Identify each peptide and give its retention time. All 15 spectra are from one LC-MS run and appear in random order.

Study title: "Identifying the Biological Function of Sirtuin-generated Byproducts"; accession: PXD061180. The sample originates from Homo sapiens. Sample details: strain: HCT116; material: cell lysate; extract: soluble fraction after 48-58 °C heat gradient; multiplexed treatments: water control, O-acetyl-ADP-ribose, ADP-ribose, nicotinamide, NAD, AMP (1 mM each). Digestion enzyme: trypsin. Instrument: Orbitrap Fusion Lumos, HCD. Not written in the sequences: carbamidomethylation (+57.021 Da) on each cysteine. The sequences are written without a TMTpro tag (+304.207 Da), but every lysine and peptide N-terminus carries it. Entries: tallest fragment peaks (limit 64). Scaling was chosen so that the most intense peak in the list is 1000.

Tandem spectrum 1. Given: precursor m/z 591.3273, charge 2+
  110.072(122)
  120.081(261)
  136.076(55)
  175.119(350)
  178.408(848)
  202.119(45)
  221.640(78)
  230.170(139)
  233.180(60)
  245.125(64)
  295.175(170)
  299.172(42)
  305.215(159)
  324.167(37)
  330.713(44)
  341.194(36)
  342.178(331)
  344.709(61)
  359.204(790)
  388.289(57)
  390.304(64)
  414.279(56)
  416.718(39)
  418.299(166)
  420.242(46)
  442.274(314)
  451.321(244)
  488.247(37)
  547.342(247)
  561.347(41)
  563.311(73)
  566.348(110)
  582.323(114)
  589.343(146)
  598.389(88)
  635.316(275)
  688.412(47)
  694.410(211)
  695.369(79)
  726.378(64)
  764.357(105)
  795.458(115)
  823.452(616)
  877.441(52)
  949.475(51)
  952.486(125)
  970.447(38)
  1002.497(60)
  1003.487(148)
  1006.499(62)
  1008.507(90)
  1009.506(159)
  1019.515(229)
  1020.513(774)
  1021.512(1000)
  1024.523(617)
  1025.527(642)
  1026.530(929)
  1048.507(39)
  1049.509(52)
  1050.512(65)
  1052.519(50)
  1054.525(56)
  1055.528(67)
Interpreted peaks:
- 175.119: y1
- 359.204: y3
- 488.247: y4
- 635.316: y5
- 764.357: y6
- 418.299: b1
- 547.342: b2
- 694.410: b3
- 823.452: b4
- 245.125: y2-NH3
- 341.194: y3-H2O
- 342.178: y3-NH3
- 390.304: a1
- 795.458: a4
- 582.323: parent-H2O 2+
- 120.081: Imm-F
- 305.215: whole tag
Best hit: LEFEPSR
Confidence in the match: good
Eluted at 25.6 min

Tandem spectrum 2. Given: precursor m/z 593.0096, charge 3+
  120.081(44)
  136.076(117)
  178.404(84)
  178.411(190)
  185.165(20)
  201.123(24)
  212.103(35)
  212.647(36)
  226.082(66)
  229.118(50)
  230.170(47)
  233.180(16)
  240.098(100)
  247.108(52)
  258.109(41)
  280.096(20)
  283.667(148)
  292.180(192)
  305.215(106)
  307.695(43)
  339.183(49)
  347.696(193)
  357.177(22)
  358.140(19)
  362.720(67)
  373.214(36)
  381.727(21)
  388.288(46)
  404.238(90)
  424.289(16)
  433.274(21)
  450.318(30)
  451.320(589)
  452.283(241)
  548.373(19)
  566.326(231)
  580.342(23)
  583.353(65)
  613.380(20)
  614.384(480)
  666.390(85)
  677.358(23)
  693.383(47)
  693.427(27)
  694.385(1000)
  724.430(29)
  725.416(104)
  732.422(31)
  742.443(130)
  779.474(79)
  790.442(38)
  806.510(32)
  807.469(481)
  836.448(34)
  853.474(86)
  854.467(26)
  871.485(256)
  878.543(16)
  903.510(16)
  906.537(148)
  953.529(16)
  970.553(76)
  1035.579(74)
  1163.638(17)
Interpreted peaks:
- 451.320: y1
- 614.384: y2
- 307.695: y2 2+
- 742.443: y3
- 871.485: y4
- 970.553: y5
- 452.283: b1
- 566.326: b2
- 694.385: b3
- 807.469: b4
- 906.537: b5
- 1035.579: b6
- 1163.638: b7
- 724.430: y3-H2O
- 725.416: y3-NH3
- 853.474: y4-H2O
- 953.529: y5-NH3
- 677.358: b3-NH3
- 790.442: b4-NH3
- 424.289: a1
- 666.390: a3
- 779.474: a4
- 878.543: a5
- 201.123: int. VE-CO
- 229.118: int. VE
- 240.098: int. EQ-H2O
- 258.109: int. EQ
- 357.177: int. VEQ
- 120.081: Imm-F
- 136.076: Imm-Y
- 305.215: whole tag
Best hit: FNQLVEQYK
Confidence in the match: firm
Eluted at 53.6 min

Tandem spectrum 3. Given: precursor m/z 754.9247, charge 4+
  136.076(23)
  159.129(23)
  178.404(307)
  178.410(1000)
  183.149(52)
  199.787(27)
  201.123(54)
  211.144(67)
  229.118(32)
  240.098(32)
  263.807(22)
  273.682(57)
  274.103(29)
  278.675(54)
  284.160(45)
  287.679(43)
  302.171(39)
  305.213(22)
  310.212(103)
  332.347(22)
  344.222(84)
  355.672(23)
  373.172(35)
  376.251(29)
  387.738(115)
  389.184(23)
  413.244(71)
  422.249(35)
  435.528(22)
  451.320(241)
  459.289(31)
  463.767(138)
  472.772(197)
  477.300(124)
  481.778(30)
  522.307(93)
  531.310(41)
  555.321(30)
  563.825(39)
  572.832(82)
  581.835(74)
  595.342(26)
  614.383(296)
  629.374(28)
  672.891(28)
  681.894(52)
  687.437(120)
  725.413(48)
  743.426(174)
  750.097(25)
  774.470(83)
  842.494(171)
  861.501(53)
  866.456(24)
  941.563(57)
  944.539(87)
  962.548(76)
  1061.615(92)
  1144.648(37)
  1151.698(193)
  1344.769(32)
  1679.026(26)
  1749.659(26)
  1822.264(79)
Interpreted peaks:
- 451.320: y1
- 614.383: y2
- 743.426: y3
- 842.494: y4
- 941.563: y5
- 1151.698: y7
- 376.251: b1
- 477.300: b2
- 687.437: b4
- 774.470: b5
- 861.501: b6
- 962.548: b7
- 1061.615: b8
- 725.413: y3-H2O
- 459.289: b2-H2O
- 944.539: b7-H2O
- 1144.648: b9-H2O
- 1344.769: b11-H2O
- 274.103: int. SAD
- 284.160: int. TVT-H2O
- 302.171: int. TVT
- 310.212: int. VPL
- 373.172: int. SADV
- 136.076: Imm-Y
- 305.213: whole tag
Best hit: ATPLSSTVTLSMSADVPLVVEYK
Confidence in the match: firm
Eluted at 87.8 min

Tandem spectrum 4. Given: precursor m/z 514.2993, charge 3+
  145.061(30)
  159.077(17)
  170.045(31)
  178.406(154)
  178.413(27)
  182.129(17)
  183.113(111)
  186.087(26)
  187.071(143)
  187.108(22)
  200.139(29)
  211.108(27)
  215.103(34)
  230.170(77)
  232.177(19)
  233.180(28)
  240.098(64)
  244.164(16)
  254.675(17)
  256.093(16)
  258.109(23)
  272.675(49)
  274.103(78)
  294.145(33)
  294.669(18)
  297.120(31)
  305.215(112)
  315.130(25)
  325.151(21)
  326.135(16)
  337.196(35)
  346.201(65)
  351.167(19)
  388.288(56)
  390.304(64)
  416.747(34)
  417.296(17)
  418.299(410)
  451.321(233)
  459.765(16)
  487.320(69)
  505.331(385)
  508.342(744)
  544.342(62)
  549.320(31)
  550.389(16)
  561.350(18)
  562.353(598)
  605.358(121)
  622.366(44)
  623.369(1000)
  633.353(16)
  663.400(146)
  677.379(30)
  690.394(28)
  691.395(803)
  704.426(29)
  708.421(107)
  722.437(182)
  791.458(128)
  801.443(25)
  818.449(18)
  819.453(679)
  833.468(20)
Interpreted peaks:
- 451.321: y1
- 508.342: y2
- 254.675: y2 2+
- 623.369: y3
- 722.437: y4
- 418.299: b1
- 505.331: b2
- 562.353: b3
- 691.395: b4
- 819.453: b5
- 605.358: y3-H2O
- 704.426: y4-H2O
- 833.468: y5-NH3
- 416.747: y5-H2O 2+
- 487.320: b2-H2O
- 544.342: b3-H2O
- 801.443: b5-H2O
- 390.304: a1
- 663.400: a4
- 791.458: a5
- 145.061: int. SG
- 159.077: int. GE-CO
- 187.071: int. GE
- 187.108: int. VD-CO
- 215.103: int. VD
- 240.098: int. EQ-H2O
- 256.093: int. SGE-H2O
- 258.109: int. EQ
- 274.103: int. SGE
- 297.120: int. GEQ-H2O
- 315.130: int. GEQ
- 305.215: whole tag
Best hit: LSGEQVDGK
Confidence in the match: firm
Eluted at 17.5 min

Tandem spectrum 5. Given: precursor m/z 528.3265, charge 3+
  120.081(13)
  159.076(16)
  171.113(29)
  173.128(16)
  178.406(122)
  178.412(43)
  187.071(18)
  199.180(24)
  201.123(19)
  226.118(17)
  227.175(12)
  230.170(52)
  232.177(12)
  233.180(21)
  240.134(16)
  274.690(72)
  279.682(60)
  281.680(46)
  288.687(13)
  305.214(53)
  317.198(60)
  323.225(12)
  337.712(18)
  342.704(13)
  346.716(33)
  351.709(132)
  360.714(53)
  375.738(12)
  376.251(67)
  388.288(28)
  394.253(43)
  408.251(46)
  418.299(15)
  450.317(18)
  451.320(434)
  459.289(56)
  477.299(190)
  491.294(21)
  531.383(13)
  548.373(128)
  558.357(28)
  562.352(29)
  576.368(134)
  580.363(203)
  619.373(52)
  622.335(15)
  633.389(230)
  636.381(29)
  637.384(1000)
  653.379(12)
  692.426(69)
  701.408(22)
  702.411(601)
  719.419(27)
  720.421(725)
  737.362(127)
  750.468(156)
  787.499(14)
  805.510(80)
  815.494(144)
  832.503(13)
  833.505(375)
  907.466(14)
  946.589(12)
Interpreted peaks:
- 451.320: y1
- 580.363: y2
- 637.384: y3
- 750.468: y4
- 375.738: y4 2+
- 376.251: b1
- 477.299: b2
- 576.368: b3
- 633.389: b4
- 720.421: b5
- 833.505: b6
- 946.589: b7
- 562.352: y2-H2O
- 281.680: y2-H2O 2+
- 619.373: y3-H2O
- 459.289: b2-H2O
- 558.357: b3-H2O
- 702.411: b5-H2O
- 815.494: b6-H2O
- 548.373: a3
- 692.426: a5
- 805.510: a6
- 159.076: int. GE-CO
- 171.113: int. LG
- 173.128: int. TV-CO
- 187.071: int. GE
- 199.180: int. LL-CO
- 201.123: int. TV
- 227.175: int. LL
- 305.214: whole tag
Best hit: ATVGSLLGEK
Confidence in the match: firm
Eluted at 47.1 min

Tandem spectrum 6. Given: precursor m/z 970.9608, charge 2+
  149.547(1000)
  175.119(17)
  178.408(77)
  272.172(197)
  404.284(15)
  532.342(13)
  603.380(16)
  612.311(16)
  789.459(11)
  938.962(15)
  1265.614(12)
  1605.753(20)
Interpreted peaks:
- 175.119: y1
- 272.172: y2
- 612.311: y6
- 404.284: b1
- 532.342: b2
- 603.380: b3
- 789.459: b4
- 1265.614: b8-CH4SO
- 1605.753: b12-CH4SO
- 938.962: parent-CH4SO 2+
Best hit: VQAWYM(ox)DDAPGDPR
Confidence in the match: firm
Eluted at 30.5 min

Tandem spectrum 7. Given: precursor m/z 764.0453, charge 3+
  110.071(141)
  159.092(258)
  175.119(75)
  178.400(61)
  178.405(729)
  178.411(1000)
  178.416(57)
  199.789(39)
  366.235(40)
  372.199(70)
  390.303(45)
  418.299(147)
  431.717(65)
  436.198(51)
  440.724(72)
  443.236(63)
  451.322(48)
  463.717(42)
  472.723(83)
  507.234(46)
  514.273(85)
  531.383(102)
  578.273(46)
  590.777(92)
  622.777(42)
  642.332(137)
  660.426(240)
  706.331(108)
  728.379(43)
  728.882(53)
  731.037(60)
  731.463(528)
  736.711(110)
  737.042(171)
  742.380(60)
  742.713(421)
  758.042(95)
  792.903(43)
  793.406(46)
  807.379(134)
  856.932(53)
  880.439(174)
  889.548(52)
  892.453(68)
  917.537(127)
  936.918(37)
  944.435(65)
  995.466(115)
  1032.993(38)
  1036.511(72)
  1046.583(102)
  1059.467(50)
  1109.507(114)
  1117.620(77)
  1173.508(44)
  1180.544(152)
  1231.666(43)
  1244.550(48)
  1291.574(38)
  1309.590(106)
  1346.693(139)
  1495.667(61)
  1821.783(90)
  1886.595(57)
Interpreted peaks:
- 175.119: y1
- 436.198: y4
- 507.234: y5
- 578.273: y6
- 706.331: y7
- 807.379: y8
- 944.435: y9
- 472.723: y9 2+
- 1059.467: y10
- 1173.508: y11
- 1244.550: y12
- 622.777: y12 2+
- 936.918: y17 2+
- 418.299: b1
- 531.383: b2
- 660.426: b3
- 731.463: b4
- 917.537: b5
- 1046.583: b6
- 1117.620: b7
- 1231.666: b8
- 1346.693: b9
- 742.380: b10 2+
- 792.903: b11 2+
- 856.932: b12 2+
- 892.453: b13 2+
- 372.199: y4-CH4SO
- 443.236: y5-CH4SO
- 514.273: y6-CH4SO
- 642.332: y7-CH4SO
- 880.439: y9-CH4SO
- 440.724: y9-CH4SO 2+
- 463.717: y9-H2O 2+
- 995.466: y10-CH4SO
- 1109.507: y11-CH4SO
- 1180.544: y12-CH4SO
- 590.777: y12-CH4SO 2+
- 1309.590: y13-CH4SO
- 1495.667: y14-CH4SO
- 390.303: a1
- 889.548: a5
- 742.713: parent-CH4SO 3+
- 758.042: parent-H2O 3+
- 110.071: Imm-H
- 159.092: Imm-W
- 793.406: b11 2+ 13C
Best hit: ILEAWEANDHTQAAGGM(ox)R
Confidence in the match: firm
Eluted at 39.4 min

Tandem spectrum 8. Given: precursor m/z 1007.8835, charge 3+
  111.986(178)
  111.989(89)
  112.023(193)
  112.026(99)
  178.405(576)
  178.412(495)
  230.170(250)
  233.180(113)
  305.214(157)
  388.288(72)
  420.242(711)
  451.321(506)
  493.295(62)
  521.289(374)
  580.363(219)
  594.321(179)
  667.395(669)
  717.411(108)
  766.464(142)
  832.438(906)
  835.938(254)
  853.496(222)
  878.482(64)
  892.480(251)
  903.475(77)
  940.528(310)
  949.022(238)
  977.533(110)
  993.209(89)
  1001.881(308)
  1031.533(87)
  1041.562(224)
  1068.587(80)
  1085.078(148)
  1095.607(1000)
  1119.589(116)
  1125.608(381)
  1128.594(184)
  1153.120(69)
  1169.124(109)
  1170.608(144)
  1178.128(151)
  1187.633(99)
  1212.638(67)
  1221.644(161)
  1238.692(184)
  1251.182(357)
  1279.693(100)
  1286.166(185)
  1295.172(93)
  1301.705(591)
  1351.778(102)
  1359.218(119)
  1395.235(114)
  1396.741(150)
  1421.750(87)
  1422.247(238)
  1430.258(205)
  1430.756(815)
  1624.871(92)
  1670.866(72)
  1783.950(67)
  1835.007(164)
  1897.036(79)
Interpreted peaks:
- 451.321: y1
- 580.363: y2
- 667.395: y3
- 766.464: y4
- 853.496: y5
- 940.528: y6
- 1068.587: y7
- 1125.608: y8
- 1238.692: y9
- 1351.778: y10
- 1624.871: y13
- 1835.007: y15
- 1095.607: y18 2+
- 1153.120: y19 2+
- 1251.182: y21 2+
- 1301.705: y22 2+
- 420.242: b1
- 521.289: b2
- 717.411: b4
- 832.438: b5
- 903.475: b6
- 1031.533: b7
- 1187.633: b8
- 594.321: b8 2+
- 1670.866: b13
- 835.938: b13 2+
- 1783.950: b14
- 892.480: b14 2+
- 1897.036: b15
- 949.022: b15 2+
- 977.533: b16 2+
- 1041.562: b17 2+
- 1085.078: b18 2+
- 1128.594: b19 2+
- 1178.128: b20 2+
- 1221.644: b21 2+
- 1286.166: b22 2+
- 1170.608: b8-NH3
- 1119.589: b19-H2O 2+
- 1169.124: b20-H2O 2+
- 1212.638: b21-H2O 2+
- 493.295: a2
- 1001.881: parent-H2O 3+
- 305.214: whole tag
Best hit: DTPVDAQRPIGSEILGQSSVSEK
Confidence in the match: firm
Eluted at 42.5 min

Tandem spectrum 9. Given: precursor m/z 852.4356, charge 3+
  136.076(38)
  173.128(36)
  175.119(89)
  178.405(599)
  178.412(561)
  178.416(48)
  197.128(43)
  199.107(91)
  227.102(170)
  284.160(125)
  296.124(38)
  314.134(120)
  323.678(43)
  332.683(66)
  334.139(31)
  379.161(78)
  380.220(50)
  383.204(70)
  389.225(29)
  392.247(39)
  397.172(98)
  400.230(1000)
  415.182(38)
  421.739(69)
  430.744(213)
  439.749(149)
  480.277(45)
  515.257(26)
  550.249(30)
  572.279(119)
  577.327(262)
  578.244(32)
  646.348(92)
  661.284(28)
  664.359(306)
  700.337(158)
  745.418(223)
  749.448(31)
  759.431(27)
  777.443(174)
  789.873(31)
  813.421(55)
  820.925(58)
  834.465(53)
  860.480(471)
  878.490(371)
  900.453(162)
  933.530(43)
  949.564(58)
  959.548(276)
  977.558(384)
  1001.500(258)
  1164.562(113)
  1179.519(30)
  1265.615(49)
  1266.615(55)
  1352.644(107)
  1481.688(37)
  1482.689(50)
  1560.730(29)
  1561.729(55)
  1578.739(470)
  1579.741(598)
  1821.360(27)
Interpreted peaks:
- 175.119: y1
- 400.230: y3
- 515.257: y4
- 572.279: y5
- 700.337: y6
- 813.421: y7
- 900.453: y8
- 1001.500: y9
- 1164.562: y10
- 1265.615: y11
- 1352.644: y12
- 1481.688: y13
- 1578.739: y14
- 789.873: y14 2+
- 392.247: b1
- 577.327: b3
- 664.359: b4
- 777.443: b5
- 878.490: b6
- 977.558: b7
- 383.204: y3-NH3
- 1560.730: y14-H2O
- 646.348: b4-H2O
- 759.431: b5-H2O
- 860.480: b6-H2O
- 959.548: b7-H2O
- 749.448: a5
- 949.564: a7
- 197.128: int. VP
- 199.107: int. PE-CO
- 227.102: int. PE
- 296.124: int. PES-H2O
- 314.134: int. PES
- 415.182: int. PEST
- 578.244: int. PESTY
- 136.076: Imm-Y
- 1266.615: y11 13C
- 1482.689: y13 13C
- 1579.741: y14 13C
Best hit: SGQSLTVPESTYTSIQGDPQR
Confidence in the match: firm
Eluted at 32.3 min

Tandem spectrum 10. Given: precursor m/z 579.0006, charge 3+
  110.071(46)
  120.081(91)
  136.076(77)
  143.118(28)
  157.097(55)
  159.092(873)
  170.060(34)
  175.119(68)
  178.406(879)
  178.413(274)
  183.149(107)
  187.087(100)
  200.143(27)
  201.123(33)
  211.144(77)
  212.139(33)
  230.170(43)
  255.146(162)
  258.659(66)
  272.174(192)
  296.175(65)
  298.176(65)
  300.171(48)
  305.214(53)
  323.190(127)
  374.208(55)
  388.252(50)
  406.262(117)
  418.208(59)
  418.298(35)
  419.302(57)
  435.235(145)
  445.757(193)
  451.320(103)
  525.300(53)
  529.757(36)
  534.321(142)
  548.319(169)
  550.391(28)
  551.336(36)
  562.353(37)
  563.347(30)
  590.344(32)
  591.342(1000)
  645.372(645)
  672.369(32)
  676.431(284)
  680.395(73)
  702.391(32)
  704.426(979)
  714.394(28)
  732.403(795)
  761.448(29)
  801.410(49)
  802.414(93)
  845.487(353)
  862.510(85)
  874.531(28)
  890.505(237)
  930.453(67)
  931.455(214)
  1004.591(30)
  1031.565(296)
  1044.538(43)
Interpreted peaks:
- 175.119: y1
- 272.174: y2
- 435.235: y3
- 548.319: y4
- 645.372: y5
- 323.190: y5 2+
- 732.403: y6
- 845.487: y7
- 1031.565: y8
- 406.262: b1
- 534.321: b2
- 591.342: b3
- 704.426: b4
- 890.505: b5
- 255.146: y2-NH3
- 418.208: y3-NH3
- 714.394: y6-H2O
- 563.347: a3
- 676.431: a4
- 862.510: a5
- 183.149: int. PL-CO
- 201.123: int. LS
- 211.144: int. PL
- 298.176: int. LSP
- 300.171: int. IW
- 374.208: int. PLY
- 136.076: Imm-Y
- 159.092: Imm-W
- 305.214: whole tag
Best hit: TQGIWLSPLYPR
Confidence in the match: firm
Eluted at 78.3 min

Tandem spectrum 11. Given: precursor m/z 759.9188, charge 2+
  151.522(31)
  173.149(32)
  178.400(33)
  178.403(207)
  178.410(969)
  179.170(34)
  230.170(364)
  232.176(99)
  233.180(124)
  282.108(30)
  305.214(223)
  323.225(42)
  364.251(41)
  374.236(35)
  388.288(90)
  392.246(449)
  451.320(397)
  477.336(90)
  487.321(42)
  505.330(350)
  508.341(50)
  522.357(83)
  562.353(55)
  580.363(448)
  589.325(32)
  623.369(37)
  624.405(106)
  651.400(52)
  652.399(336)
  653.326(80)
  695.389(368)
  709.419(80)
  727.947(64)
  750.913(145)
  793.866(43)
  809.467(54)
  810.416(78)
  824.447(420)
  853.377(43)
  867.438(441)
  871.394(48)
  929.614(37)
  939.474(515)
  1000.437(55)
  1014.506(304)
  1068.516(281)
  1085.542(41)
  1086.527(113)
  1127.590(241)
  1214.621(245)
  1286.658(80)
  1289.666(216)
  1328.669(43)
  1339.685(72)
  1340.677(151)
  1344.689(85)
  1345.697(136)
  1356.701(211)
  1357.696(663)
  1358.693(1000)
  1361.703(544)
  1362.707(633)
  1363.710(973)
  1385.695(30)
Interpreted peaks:
- 451.320: y1
- 580.363: y2
- 695.389: y3
- 810.416: y4
- 867.438: y5
- 1014.506: y6
- 1127.590: y7
- 392.246: b1
- 505.330: b2
- 652.399: b3
- 709.419: b4
- 824.447: b5
- 939.474: b6
- 1068.516: b7
- 562.353: y2-H2O
- 487.321: b2-H2O
- 364.251: a1
- 477.336: a2
- 624.405: a3
- 750.913: parent-H2O 2+
- 305.214: whole tag
Best hit: SLFGDDEK
Confidence in the match: firm
Eluted at 34.3 min

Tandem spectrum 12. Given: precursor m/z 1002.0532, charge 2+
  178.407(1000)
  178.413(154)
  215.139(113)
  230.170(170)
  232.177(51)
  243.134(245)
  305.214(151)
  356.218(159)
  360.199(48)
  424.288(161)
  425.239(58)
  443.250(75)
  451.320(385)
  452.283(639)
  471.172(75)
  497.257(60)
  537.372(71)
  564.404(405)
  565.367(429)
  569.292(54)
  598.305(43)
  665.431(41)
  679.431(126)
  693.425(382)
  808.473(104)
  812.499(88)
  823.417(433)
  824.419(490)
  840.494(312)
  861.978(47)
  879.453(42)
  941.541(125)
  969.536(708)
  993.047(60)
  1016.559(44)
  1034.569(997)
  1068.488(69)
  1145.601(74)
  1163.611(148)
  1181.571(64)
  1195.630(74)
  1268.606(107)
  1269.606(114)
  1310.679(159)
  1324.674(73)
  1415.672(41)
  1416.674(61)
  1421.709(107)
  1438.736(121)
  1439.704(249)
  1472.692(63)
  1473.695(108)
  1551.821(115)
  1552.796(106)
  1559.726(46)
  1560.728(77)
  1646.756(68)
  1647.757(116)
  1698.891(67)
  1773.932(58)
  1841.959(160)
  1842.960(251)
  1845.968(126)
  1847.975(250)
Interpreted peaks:
- 451.320: y1
- 564.404: y2
- 679.431: y3
- 808.473: y4
- 1034.569: y6
- 1163.611: y7
- 1310.679: y8
- 1438.736: y9
- 1551.821: y10
- 452.283: b1
- 565.367: b2
- 693.425: b3
- 840.494: b4
- 969.536: b5
- 1195.630: b7
- 1324.674: b8
- 1439.704: b9
- 1552.796: b10
- 1016.559: y6-H2O
- 1145.601: y7-H2O
- 424.288: a1
- 537.372: a2
- 665.431: a3
- 812.499: a4
- 941.541: a5
- 993.047: parent-H2O 2+
- 471.172: int. PEED
- 305.214: whole tag
Best hit: FIQFEPEEDIK
Confidence in the match: firm
Eluted at 75.6 min

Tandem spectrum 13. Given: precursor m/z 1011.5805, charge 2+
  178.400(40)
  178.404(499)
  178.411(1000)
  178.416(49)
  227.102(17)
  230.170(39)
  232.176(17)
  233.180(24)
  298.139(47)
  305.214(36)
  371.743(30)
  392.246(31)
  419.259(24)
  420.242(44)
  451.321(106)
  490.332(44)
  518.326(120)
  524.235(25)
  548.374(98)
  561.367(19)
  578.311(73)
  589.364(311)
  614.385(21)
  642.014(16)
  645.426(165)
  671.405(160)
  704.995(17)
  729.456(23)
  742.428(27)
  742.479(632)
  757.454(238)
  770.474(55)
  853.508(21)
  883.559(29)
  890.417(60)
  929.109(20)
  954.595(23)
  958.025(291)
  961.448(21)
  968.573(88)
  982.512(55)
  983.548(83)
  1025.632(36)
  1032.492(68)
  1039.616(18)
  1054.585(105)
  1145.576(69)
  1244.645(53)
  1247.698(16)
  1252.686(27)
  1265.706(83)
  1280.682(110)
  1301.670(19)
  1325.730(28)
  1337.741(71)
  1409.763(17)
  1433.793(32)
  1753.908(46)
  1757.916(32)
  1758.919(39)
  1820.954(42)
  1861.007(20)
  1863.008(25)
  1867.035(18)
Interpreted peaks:
- 451.321: y1
- 548.374: y2
- 645.426: y3
- 742.479: y4
- 968.573: y6
- 1039.616: y7
- 1265.706: y9
- 1433.793: y11
- 419.259: b2
- 518.326: b3
- 589.364: b4
- 757.454: b6
- 983.548: b8
- 1054.585: b9
- 1280.682: b11
- 853.508: y5-H2O
- 1247.698: y9-H2O
- 490.332: a3
- 561.367: a4
- 729.456: a6
- 1252.686: a11
- 227.102: int. PE
- 298.139: int. APE
- 524.235: int. PEAPE
- 305.214: whole tag
Best hit: GGVAPAPEAPEPPPK
Confidence in the match: firm
Eluted at 25.7 min

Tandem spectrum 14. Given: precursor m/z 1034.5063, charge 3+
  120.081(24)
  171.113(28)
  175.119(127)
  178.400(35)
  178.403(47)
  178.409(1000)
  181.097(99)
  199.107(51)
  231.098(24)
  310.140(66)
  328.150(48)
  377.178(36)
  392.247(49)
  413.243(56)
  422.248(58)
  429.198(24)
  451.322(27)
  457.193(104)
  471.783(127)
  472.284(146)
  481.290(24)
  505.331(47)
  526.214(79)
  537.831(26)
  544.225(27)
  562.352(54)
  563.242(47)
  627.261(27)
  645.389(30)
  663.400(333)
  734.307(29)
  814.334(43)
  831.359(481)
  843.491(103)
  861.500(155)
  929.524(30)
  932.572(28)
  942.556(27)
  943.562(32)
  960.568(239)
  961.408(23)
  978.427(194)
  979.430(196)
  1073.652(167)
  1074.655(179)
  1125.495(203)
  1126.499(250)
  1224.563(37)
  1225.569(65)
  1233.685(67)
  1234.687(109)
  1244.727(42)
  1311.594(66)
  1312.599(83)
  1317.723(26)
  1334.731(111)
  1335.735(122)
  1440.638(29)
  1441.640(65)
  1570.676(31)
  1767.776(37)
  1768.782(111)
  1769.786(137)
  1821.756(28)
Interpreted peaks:
- 175.119: y1
- 377.178: y3
- 563.242: y5
- 734.307: y7
- 831.359: y8
- 978.427: y9
- 1125.495: y10
- 1224.563: y11
- 1311.594: y12
- 1440.638: y13
- 1767.776: y16
- 392.247: b1
- 505.331: b2
- 562.352: b3
- 663.400: b4
- 861.500: b6
- 960.568: b7
- 1073.652: b8
- 1233.685: b9
- 1334.731: b10
- 814.334: y8-NH3
- 961.408: y9-NH3
- 645.389: b4-H2O
- 843.491: b6-H2O
- 942.556: b7-H2O
- 932.572: a7
- 171.113: int. LG
- 181.097: int. TP-H2O
- 199.107: int. TP
- 231.098: int. TE
- 310.140: int. PTE-H2O
- 328.150: int. PTE
- 429.198: int. TPTE
- 457.193: int. PTEE
- 544.225: int. PTEES
- 120.081: Imm-F
- 943.562: b7-H2O 13C
- 979.430: y9 13C
- 1074.655: b8 13C
- 1126.499: y10 13C
- 1312.599: y12 13C
- 1335.735: b10 13C
Best hit: SLGTPTVICTPTEESVFFPGNGESDR
Confidence in the match: firm
Eluted at 81.3 min

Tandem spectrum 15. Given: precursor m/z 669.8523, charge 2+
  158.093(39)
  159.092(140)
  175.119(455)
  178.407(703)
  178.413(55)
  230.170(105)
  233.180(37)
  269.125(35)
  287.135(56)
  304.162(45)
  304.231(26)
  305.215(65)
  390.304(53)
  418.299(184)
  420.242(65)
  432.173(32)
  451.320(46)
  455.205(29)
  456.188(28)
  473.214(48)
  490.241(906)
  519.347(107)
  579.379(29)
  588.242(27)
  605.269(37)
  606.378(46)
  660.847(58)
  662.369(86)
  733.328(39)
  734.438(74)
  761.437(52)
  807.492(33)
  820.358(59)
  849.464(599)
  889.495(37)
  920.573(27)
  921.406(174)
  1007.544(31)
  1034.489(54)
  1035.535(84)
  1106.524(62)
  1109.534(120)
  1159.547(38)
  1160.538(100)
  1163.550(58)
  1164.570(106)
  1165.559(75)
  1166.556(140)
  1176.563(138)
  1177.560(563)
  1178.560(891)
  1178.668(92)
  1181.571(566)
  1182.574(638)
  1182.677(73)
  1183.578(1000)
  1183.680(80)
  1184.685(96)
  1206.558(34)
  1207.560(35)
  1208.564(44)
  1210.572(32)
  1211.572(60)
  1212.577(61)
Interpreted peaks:
- 175.119: y1
- 304.162: y2
- 490.241: y3
- 605.269: y4
- 733.328: y5
- 820.358: y6
- 921.406: y7
- 418.299: b1
- 519.347: b2
- 606.378: b3
- 734.438: b4
- 849.464: b5
- 1035.535: b6
- 158.093: y1-NH3
- 287.135: y2-NH3
- 473.214: y3-NH3
- 588.242: y4-NH3
- 390.304: a1
- 1007.544: a6
- 660.847: parent-H2O 2+
- 432.173: int. TSQD
- 159.092: Imm-W
- 305.215: whole tag
Best hit: LTSQDWER
Confidence in the match: firm
Eluted at 20.1 min